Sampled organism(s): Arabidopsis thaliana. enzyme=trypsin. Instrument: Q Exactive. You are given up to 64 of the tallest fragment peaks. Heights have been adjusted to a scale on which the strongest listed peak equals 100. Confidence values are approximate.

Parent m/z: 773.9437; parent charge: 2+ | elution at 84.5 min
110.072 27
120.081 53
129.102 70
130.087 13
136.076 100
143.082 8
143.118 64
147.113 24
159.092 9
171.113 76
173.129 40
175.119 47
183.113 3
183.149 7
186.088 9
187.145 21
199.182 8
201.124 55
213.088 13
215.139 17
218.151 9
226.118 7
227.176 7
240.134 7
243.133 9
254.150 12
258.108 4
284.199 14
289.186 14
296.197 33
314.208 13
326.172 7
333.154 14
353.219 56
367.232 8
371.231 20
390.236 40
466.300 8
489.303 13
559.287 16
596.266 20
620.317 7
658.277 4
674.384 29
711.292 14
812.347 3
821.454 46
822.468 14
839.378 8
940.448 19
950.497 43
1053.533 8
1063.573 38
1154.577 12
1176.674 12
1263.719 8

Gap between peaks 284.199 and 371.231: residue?
The two peaks differ by 87.032; this matches serine (S), residue mass 87.032.

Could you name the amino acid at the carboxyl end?
K, lysine.

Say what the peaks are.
[(147.113, "y1"), (218.151, "y2"), (289.186, "y3"), (390.236, "y4"), (489.303, "y5"), (674.384, "y7"), (821.454, "y8"), (950.497, "y9"), (1063.573, "y10"), (1176.674, "y11"), (1263.719, "y12"), (171.113, "b2"), (284.199, "b3"), (371.231, "b4"), (129.102, "y1-H2O"), (130.087, "y1-NH3"), (201.124, "y2-NH3"), (353.219, "b4-H2O"), (466.300, "b5-H2O"), (143.118, "a2"), (143.082, "internal-AA"), (186.088, "internal-GQ"), (199.182, "internal-LL-CO"), (215.139, "internal-LE-CO"), (227.176, "internal-LL"), (243.133, "internal-LE"), (296.197, "internal-LSL-H2O"), (314.208, "internal-LSL"), (333.154, "internal-FGQ"), (120.081, "imm F")]

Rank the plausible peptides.
AVLSLLEFGQVTAAK (0.99)